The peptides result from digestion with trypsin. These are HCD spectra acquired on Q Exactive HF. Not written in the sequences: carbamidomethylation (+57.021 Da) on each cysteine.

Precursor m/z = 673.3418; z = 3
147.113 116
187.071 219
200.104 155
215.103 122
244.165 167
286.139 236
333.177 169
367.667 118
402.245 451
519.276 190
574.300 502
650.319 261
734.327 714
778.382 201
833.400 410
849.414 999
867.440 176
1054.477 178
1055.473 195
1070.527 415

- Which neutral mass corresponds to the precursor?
  Evaluating 3 × (m/z − 1.00728) gives 2017.004 Da.

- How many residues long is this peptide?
  A total of 19 residues.

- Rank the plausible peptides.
  GEVIKGWDQGVAQMSVGEK - 0.99

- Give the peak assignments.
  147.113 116 y1
187.071 219 b2
200.104 155 int(AQ)
215.103 122 none
244.165 167 none
286.139 236 b3
333.177 169 y3
367.667 118 none
402.245 451 none
519.276 190 y5
574.300 502 none
650.319 261 y6
734.327 714 none
778.382 201 y7
833.400 410 none
849.414 999 y8
867.440 176 b8-18
1054.477 178 none
1055.473 195 none
1070.527 415 b10

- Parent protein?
  peptidylprolyl isomerase (FKBP-2, Q27462), residues 54 to 72 (not unique: other genes encoding it, 1).